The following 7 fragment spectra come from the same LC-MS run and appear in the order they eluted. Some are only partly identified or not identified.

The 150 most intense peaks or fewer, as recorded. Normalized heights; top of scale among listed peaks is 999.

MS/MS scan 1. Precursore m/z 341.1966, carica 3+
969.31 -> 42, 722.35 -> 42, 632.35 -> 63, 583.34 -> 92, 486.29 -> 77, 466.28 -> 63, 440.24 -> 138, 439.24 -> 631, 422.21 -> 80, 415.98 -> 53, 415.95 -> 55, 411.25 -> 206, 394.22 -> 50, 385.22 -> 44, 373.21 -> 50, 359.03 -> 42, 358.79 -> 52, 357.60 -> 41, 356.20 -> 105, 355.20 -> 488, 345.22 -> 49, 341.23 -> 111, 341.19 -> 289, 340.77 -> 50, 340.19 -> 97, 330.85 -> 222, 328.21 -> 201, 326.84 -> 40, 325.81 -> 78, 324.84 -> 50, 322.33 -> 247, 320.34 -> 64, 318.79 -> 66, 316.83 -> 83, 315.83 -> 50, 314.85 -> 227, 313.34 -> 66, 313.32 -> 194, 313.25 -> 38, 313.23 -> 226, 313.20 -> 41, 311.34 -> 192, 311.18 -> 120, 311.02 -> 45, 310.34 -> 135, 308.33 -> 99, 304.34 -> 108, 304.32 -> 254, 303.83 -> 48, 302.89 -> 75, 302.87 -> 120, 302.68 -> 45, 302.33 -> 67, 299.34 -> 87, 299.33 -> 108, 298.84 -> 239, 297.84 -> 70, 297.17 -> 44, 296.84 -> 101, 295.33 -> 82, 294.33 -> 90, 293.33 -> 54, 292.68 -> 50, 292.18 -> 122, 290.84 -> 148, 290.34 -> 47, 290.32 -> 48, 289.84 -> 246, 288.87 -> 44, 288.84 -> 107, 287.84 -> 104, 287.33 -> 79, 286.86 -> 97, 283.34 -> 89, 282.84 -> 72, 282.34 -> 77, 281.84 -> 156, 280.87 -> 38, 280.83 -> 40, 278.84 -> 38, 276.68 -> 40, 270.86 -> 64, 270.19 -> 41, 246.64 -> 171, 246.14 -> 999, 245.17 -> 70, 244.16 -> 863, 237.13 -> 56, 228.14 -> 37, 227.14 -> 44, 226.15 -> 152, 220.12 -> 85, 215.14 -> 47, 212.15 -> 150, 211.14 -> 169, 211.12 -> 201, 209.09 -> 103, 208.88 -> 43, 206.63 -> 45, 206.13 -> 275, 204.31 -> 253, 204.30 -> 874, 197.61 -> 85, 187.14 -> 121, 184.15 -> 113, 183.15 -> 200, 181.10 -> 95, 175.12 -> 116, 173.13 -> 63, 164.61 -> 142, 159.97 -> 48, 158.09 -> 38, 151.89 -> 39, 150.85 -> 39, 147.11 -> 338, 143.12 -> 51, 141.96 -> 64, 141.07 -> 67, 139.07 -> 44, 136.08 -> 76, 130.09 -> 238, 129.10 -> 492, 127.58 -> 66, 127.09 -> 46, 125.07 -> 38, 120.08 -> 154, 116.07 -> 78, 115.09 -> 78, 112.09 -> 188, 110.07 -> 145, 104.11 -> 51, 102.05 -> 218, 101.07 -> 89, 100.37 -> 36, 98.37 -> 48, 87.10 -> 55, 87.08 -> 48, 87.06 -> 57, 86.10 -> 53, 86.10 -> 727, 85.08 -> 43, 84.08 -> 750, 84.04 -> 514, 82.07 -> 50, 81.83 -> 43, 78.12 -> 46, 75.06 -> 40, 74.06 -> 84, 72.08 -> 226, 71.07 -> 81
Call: [Delta:H(2)C(2)]-ARGQPLEPK, very likely
Peaks accounted for: 244.16 is y2, 84.08 is immonium K-17, 86.10 is immonium L/I, 439.24 is b4, 84.04 is immonium E-18, 129.10 is y1-18, 355.20 is y3-18, 147.11 is y1, 130.09 is y1-17, 102.05 is immonium E, 411.25 is a4, 211.12 is b4-18^2+, 112.09 is immonium R-17, 226.15 is y2-18, 440.24 is b4 isotope, 292.18 is y5^2+, 311.18 is b3, 356.20 is y3-18 isotope, 340.19 is int(PLE), 583.34 is y5, 101.07 is immonium Q, 220.12 is b4^2+, 74.06 is y1^2+, 422.21 is b4-17, 486.29 is y4, 245.17 is y2 isotope, 127.58 is b2^2+, 632.35 is b6-17, 237.13 is b2-17, 373.21 is y3, 292.68 is y5^2+ isotope, 227.14 is y2-17, 85.08 is immonium K-17 isotope

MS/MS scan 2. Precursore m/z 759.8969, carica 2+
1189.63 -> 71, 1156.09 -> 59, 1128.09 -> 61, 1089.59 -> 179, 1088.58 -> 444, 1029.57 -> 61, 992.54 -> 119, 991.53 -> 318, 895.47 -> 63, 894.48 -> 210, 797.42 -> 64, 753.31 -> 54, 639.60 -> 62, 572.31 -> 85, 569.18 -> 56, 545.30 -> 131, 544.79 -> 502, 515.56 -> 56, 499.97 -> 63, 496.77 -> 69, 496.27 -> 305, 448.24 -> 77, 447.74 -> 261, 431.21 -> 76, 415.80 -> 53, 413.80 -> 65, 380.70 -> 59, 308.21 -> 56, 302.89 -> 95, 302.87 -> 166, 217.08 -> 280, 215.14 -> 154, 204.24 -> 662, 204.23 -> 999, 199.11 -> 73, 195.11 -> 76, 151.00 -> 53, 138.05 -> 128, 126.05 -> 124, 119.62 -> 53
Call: SEITPPPPQPK[Carbamidomethyl]DR, likely
Peaks accounted for: 544.79 is y9^2+, 1088.58 is y9, 991.53 is y8, 496.27 is y8^2+, 217.08 is b2, 447.74 is y7^2+, 894.48 is y7, 1089.59 is y9 isotope, 215.14 is int(IT), 545.30 is y9^2+ isotope, 992.54 is y8 isotope, 572.31 is y4, 448.24 is y7^2+ isotope, 195.11 is int(PP), 431.21 is b4, 199.11 is int(TP), 1189.63 is y10, 496.77 is y8^2+ isotope, 797.42 is y6, 895.47 is y7 isotope

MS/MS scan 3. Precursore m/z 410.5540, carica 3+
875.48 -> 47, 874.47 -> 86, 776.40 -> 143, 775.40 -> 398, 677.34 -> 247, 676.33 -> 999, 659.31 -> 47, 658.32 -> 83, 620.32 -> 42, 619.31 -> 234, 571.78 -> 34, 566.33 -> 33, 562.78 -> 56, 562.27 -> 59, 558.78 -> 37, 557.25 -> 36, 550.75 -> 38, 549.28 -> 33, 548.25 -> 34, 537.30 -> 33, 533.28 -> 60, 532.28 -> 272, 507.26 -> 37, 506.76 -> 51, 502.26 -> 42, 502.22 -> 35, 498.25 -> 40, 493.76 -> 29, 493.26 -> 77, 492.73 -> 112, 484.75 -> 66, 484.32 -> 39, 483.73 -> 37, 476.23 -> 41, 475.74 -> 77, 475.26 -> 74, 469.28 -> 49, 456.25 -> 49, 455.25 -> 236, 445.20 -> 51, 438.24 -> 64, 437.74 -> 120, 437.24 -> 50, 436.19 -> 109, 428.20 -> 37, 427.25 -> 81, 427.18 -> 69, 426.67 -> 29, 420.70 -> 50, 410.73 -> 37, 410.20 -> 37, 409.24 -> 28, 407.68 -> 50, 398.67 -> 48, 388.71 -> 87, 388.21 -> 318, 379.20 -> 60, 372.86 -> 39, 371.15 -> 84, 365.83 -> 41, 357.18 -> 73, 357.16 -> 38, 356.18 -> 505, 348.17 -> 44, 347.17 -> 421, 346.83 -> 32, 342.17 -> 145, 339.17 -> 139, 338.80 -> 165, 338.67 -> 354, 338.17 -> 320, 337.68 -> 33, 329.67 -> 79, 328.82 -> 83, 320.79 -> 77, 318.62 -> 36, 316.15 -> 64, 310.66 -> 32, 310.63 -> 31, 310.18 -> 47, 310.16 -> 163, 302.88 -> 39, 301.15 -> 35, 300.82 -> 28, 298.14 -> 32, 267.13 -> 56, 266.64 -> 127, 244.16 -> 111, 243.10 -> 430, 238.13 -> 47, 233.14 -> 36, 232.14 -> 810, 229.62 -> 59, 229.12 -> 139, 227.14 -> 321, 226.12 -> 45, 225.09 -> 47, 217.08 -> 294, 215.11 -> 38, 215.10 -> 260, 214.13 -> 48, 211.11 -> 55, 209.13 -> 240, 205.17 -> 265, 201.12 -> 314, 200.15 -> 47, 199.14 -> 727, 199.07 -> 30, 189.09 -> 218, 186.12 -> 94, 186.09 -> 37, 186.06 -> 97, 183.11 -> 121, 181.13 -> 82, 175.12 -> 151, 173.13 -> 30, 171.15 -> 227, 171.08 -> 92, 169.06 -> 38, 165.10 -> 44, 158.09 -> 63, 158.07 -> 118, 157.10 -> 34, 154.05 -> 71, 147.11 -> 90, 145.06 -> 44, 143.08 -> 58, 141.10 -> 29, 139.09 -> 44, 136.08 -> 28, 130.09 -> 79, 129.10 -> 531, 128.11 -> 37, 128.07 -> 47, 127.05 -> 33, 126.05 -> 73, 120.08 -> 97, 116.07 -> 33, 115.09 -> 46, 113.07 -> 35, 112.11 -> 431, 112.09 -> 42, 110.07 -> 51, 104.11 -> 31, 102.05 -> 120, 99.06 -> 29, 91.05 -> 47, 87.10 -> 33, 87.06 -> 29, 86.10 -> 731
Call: [Delta:H(2)C(2)]-LSEVVGSGKDGR, likely
Peaks accounted for: 676.33 is y7, 232.14 is y2, 86.10 is immonium L/I, 199.14 is a2, 129.10 is int(VG-28), 356.18 is b3, 112.11 is a1, 347.17 is y3, 775.40 is y8, 338.67 is y7^2+, 227.14 is b2, 338.17 is b3-18, 388.21 is y8^2+, 201.12 is int(EV-28), 217.08 is int(SE), 532.28 is y5, 677.34 is y7 isotope, 209.13 is b2-18, 455.25 is b4, 619.31 is y6, 189.09 is int(SE-28), 310.16 is y6^2+, 175.12 is y1, 776.40 is y8 isotope, 339.17 is y7^2+ isotope, 229.12 is int(EV), 266.64 is y5^2+, 437.74 is y9^2+, 102.05 is immonium E, 186.12 is int(GK), 388.71 is y8^2+ isotope, 874.47 is y9, 658.32 is y7-18, 427.25 is a4, 329.67 is y7-18^2+, 493.26 is y10-18^2+, 475.26 is y4, 357.18 is b3 isotope, 316.15 is int(SEV), 438.24 is y9^2+ isotope, 158.09 is y1-17, 379.20 is y8-18^2+, 533.28 is y5 isotope, 211.11 is int(EV-18), 437.24 is b4-18, 456.25 is b4 isotope, 214.13 is y2-18, 875.48 is y9 isotope, 200.15 is a2 isotope, 238.13 is y4^2+, 659.31 is y7-17, 145.06 is int(GS), 348.17 is y3 isotope, 112.09 is immonium R-17, 620.32 is y6 isotope, 502.26 is y10^2+, 215.11 is y2-17, 233.14 is y2 isotope, 301.15 is y6-18^2+, 157.10 is int(VG), 127.05 is int(GS-18), 87.10 is immonium L/I isotope, 298.14 is int(SEV-18), 310.66 is y6^2+ isotope, 199.07 is int(SE-18), 493.76 is y10-18^2+ isotope

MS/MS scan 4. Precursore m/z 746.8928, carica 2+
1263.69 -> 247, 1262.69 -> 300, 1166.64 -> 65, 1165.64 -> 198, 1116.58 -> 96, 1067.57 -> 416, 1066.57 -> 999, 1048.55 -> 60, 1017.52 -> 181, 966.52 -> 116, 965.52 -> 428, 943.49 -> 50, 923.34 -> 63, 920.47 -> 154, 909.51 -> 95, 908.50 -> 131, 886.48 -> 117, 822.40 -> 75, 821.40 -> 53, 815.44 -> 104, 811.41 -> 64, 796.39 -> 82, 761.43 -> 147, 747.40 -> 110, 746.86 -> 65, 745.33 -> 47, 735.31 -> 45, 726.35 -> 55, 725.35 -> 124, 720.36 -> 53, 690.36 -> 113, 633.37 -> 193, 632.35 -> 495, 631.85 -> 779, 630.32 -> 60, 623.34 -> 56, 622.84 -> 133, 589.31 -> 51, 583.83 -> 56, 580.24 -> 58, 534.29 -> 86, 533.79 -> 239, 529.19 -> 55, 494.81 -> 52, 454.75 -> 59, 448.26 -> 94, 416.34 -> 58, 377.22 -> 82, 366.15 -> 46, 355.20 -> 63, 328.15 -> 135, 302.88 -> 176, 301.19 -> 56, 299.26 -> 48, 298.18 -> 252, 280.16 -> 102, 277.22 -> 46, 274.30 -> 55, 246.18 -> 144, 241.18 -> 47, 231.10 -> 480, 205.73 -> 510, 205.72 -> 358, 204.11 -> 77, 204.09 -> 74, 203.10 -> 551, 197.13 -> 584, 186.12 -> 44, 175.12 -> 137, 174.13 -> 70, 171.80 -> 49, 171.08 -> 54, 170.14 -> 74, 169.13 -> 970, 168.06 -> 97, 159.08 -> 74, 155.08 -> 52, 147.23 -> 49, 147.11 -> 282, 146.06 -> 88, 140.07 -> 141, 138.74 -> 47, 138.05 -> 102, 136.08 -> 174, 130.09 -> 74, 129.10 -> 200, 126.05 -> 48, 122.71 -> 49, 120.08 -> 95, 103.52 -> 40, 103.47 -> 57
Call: TEPVTGFQK[Carbamidomethyl]AMVK, very likely
Peaks accounted for: 1066.57 is y9, 169.13 is int(PV-28), 631.85 is y11^2+, 197.13 is int(PV), 203.10 is a2, 632.35 is y11^2+ isotope, 231.10 is b2, 965.52 is y8, 1067.57 is y9 isotope, 1262.69 is y11, 147.11 is y1, 298.18 is int(PVT), 1263.69 is y11 isotope, 533.79 is y9^2+, 129.10 is y1-18, 1165.64 is y10, 633.37 is y5, 761.43 is y6, 246.18 is y2, 328.15 is b3, 622.84 is y11-18^2+, 908.50 is y7, 966.52 is y8 isotope, 280.16 is int(PVT-18), 909.51 is y7 isotope, 120.08 is immonium F, 448.26 is y4, 534.29 is y9^2+ isotope, 377.22 is y3, 204.11 is a2 isotope, 170.14 is int(PV-28) isotope, 159.08 is int(TG), 130.09 is y1-17, 1166.64 is y10 isotope, 355.20 is int(PVTG), 1048.55 is y9-18, 630.32 is int(PVTGFQ), 454.75 is y7^2+, 623.34 is y11-18^2+ isotope

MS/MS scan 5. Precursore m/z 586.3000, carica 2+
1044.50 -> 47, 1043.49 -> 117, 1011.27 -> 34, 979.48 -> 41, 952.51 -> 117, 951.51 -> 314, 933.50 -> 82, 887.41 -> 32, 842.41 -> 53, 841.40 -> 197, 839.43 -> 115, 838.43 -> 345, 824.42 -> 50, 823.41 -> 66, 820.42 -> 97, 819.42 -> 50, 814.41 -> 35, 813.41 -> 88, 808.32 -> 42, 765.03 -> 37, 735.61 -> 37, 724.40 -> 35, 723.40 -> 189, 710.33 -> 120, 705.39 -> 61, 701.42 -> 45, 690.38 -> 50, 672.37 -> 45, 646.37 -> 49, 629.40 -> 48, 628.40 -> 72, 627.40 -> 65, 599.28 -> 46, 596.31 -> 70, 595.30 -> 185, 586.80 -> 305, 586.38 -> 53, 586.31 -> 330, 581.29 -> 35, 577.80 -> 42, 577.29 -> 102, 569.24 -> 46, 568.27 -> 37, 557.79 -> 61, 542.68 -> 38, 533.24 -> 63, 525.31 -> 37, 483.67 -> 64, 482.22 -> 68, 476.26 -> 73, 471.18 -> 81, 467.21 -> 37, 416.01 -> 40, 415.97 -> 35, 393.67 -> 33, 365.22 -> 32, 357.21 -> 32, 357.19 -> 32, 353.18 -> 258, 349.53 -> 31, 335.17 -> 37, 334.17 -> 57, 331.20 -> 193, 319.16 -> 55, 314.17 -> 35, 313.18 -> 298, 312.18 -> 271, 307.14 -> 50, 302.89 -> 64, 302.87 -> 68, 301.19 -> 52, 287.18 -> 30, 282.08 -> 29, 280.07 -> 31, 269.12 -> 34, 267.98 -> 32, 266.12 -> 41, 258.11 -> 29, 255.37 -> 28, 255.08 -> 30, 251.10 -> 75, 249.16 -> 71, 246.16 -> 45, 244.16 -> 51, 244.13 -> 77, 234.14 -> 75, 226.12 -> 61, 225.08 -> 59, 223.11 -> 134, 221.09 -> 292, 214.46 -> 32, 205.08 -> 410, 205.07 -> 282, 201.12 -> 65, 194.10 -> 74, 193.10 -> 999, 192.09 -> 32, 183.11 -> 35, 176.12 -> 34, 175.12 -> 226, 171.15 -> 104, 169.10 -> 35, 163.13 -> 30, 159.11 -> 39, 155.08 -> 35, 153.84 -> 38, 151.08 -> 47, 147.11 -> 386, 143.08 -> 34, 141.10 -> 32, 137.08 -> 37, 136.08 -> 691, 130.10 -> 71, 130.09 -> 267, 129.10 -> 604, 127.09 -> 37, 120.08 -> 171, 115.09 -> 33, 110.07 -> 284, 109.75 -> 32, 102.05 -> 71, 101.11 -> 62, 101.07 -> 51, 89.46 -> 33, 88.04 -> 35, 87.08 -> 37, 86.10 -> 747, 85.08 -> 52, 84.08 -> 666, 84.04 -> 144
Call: GYLDKLEPSK + a sodium ion in place of a proton (+21.982 Da) (site open), very likely
Peaks accounted for: 193.10 is a2, 86.10 is immonium L/I, 136.08 is immonium Y, 84.08 is immonium K-17, 129.10 is y1-18, 147.11 is y1, 838.43 is y7, 951.51 is y8, 221.09 is b2, 130.09 is y1-17, 841.40 is b7, 331.20 is y3, 723.40 is y6, 595.30 is y5, 952.51 is y8 isotope, 839.43 is y7 isotope, 577.29 is b5, 820.42 is y7-18, 813.41 is a7, 933.50 is y8-18, 244.13 is int(DK), 234.14 is y2, 194.10 is a2 isotope, 476.26 is y8^2+, 130.10 is y1-18 isotope, 596.31 is y5 isotope, 482.22 is y4, 101.11 is immonium K, 705.39 is y6-18, 557.79 is y9^2+, 334.17 is b3, 842.41 is b7 isotope, 85.08 is immonium K-17 isotope, 690.38 is b6, 672.37 is b6-18, 137.08 is immonium Y isotope, 724.40 is y6 isotope, 814.41 is a7 isotope, 88.04 is immonium D, 314.17 is y3-17, 357.21 is int(LDK)

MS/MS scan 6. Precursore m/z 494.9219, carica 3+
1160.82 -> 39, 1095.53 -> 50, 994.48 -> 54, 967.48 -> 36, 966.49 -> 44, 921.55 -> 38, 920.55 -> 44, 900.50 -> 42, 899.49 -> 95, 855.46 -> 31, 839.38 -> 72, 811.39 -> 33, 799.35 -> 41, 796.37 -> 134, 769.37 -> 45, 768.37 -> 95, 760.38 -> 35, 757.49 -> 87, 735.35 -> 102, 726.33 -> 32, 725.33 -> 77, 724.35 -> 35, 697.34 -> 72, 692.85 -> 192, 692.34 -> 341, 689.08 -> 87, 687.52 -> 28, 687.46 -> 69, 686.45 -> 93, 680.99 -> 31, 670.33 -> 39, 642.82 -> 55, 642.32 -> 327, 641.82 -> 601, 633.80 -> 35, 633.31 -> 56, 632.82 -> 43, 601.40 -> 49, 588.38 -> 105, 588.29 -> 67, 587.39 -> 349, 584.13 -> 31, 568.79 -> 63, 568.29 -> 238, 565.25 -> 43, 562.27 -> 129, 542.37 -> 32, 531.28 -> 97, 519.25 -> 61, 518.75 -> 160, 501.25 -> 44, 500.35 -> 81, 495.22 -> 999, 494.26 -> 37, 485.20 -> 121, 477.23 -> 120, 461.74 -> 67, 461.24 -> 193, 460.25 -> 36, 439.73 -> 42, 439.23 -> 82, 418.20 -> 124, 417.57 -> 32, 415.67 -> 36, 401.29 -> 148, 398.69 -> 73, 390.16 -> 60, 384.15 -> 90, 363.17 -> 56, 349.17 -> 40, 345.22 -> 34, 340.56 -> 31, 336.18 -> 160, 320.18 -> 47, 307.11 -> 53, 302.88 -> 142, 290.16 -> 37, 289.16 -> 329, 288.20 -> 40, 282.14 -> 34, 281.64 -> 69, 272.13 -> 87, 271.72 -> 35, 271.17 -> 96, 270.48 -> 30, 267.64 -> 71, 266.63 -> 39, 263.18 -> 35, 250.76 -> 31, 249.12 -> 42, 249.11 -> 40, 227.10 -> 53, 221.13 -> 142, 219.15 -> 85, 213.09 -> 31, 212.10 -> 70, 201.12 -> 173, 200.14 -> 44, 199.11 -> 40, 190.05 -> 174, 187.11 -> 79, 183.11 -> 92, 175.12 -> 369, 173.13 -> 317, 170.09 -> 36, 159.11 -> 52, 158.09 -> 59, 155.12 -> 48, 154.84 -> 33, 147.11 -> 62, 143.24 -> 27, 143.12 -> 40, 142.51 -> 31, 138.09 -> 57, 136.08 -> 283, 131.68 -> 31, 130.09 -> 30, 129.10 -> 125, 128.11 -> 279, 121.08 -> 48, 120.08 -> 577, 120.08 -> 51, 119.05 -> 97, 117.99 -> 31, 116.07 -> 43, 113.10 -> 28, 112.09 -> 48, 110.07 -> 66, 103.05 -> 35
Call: VTFVDTPGIIENR, carrying a sodium ion in place of a proton (+21.982 Da) at an undetermined site, very likely
Peaks accounted for: 641.82 is y11^2+, 120.08 is immonium F, 175.12 is y1, 692.34 is y12^2+, 289.16 is y2, 642.32 is y11^2+ isotope, 173.13 is a2, 568.29 is y10^2+, 692.85 is y12^2+ isotope, 201.12 is b2, 518.75 is y9^2+, 418.20 is y3, 485.20 is int(TFVD[Cation:Na]), 531.28 is y4, 899.49 is y8, 183.11 is b2-18, 384.15 is int(FVD[Cation:Na]), 272.13 is y2-17, 839.38 is b8, 568.79 is y10^2+ isotope, 519.25 is y9^2+ isotope, 158.09 is y1-17, 633.31 is y11-17^2+, 642.82 is y11^2+ 2nd isotope, 112.09 is immonium R-17, 121.08 is immonium F isotope, 632.82 is y11-18^2+, 900.50 is y8 isotope, 290.16 is y2 isotope, 811.39 is a8

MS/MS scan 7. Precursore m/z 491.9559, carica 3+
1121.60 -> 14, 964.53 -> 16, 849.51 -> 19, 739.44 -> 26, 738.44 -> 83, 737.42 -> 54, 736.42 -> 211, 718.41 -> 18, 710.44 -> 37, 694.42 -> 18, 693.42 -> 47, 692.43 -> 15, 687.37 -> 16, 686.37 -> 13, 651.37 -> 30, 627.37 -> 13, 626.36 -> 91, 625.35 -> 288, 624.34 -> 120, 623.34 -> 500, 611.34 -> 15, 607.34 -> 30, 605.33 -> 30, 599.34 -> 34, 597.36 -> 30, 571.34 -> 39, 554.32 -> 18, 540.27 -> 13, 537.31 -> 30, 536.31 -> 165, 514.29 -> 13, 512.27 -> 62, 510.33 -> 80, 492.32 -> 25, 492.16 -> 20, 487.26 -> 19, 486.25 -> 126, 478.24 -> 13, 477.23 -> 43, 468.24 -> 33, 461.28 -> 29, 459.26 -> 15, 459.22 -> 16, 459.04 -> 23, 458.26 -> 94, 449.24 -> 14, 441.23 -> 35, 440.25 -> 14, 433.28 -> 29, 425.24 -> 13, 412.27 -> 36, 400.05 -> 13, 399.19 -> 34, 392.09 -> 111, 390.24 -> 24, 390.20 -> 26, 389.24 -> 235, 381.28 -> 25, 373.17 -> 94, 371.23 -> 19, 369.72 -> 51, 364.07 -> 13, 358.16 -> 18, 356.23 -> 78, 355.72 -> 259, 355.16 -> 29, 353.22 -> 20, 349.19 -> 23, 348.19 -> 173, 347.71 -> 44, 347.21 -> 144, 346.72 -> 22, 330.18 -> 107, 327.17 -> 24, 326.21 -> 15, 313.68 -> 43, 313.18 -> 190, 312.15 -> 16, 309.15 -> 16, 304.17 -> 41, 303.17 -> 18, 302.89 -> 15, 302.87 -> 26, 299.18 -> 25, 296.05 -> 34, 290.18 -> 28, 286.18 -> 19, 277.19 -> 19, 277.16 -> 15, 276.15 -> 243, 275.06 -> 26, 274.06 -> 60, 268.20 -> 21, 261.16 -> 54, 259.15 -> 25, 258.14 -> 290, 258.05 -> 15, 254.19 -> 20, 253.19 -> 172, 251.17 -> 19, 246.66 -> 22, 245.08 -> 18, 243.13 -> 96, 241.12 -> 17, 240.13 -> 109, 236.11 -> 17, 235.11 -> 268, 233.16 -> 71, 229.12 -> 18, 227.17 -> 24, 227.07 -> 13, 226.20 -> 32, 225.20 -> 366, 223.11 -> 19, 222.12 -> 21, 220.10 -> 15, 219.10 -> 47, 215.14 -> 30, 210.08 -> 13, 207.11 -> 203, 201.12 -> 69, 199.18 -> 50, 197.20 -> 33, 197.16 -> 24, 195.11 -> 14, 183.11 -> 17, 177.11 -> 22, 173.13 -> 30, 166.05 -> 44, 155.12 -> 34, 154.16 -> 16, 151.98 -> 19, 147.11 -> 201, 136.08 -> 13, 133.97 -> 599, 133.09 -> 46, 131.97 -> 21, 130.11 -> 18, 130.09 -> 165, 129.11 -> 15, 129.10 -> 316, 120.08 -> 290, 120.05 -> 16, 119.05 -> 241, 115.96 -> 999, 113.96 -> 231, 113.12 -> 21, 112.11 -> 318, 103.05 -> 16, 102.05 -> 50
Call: [Delta:H(2)C(2)]-ILKEDILSFLEK, very likely
Peaks accounted for: 623.34 is y5, 225.20 is a2, 112.11 is a1, 129.10 is y1-18, 120.08 is immonium F, 258.14 is y2-18, 625.35 is b5, 235.11 is int(SF), 276.15 is y2, 389.24 is y3, 736.42 is y6, 207.11 is int(SF-28), 147.11 is y1, 313.18 is b5^2+, 348.19 is int(LSF), 253.19 is b2, 130.09 is y1-17, 536.31 is y4, 486.25 is int(LKED), 624.34 is y5 isotope, 330.18 is int(LSF-18), 243.13 is int(LE), 373.17 is int(KED), 626.36 is b5 isotope, 738.44 is b6, 510.33 is b4, 233.16 is int(FL-28), 201.12 is int(LS), 737.42 is y6 isotope, 261.16 is int(FL), 369.72 is b6^2+, 102.05 is immonium E, 199.18 is int(IL-28), 313.68 is b5^2+ isotope, 477.23 is int(SFLE), 304.17 is b5-18^2+, 710.44 is a6, 226.20 is a2 isotope, 537.31 is y4 isotope, 215.14 is int(LE-28), 605.33 is y5-18, 173.13 is int(LS-28), 607.34 is b5-18, 597.36 is a5, 355.16 is int(KED-18), 461.28 is int(ILSF), 390.20 is int(FLE), 739.44 is b6 isotope, 259.15 is y2-18 isotope, 381.28 is b3, 227.17 is int(IL), 390.24 is y3 isotope, 349.19 is int(LSF) isotope, 246.66 is b4-18^2+, 113.12 is a1 isotope, 254.19 is b2 isotope, 487.26 is int(LKED) isotope, 849.51 is y7, 371.23 is y3-18, 130.11 is y1-18 isotope, 303.17 is y5-18^2+, 718.41 is y6-18, 358.16 is int(EDI), 229.12 is int(DI), 245.08 is int(ED), 236.11 is int(SF) isotope, 183.11 is int(LS-18), 964.53 is y8, 277.16 is y2 isotope, 611.34 is y10^2+, 227.07 is int(ED-18), 478.24 is int(SFLE) isotope

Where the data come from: Sample organism: Mus musculus. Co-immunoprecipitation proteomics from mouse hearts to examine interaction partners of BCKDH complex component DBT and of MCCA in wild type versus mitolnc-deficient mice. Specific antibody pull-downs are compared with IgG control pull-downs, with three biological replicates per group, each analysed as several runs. Conditions of this sample: treatment: anti-DBT antibody pull-down. Digestion: trypsin. The fragmentation method was HCD, and the measurements were made on Q Exactive.